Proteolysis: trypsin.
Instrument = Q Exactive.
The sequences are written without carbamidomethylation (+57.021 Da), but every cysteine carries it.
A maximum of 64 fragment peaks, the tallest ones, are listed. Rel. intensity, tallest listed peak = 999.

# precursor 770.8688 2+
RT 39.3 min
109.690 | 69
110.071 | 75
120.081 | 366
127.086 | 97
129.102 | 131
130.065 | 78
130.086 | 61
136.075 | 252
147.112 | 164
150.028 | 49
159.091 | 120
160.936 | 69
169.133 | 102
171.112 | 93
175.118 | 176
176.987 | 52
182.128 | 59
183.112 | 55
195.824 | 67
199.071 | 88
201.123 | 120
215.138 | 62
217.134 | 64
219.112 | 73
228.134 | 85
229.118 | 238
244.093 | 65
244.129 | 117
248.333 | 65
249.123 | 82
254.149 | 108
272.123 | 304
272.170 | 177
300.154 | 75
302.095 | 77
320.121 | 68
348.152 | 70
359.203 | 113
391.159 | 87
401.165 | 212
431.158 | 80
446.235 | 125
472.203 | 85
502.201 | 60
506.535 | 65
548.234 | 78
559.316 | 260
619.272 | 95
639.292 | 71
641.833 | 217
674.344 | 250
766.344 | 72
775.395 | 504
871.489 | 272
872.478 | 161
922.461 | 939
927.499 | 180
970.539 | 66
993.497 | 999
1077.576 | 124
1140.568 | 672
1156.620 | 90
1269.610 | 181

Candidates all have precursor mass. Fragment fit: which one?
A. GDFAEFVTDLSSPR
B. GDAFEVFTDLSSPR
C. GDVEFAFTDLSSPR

Candidate C. Matches (b and y ions) = 10 for A, 12 for B and 16 for C.

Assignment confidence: 99%
Assigned peaks: [(120.081, "Imm-F"), (175.118, "y1"), (183.112, "int LS-H2O"), (201.123, "int LS"), (219.112, "int FA"), (229.118, "int VE"), (244.129, "a3"), (249.123, "int FT"), (272.123, "b3"), (272.170, "y2"), (348.152, "int EFA"), (359.203, "y3"), (401.165, "b4"), (446.235, "y4"), (548.234, "b5"), (559.316, "y5"), (619.272, "b6"), (674.344, "y6"), (766.344, "b7"), (775.395, "y7"), (922.461, "y8"), (993.497, "y9"), (1140.568, "y10"), (1269.610, "y11")]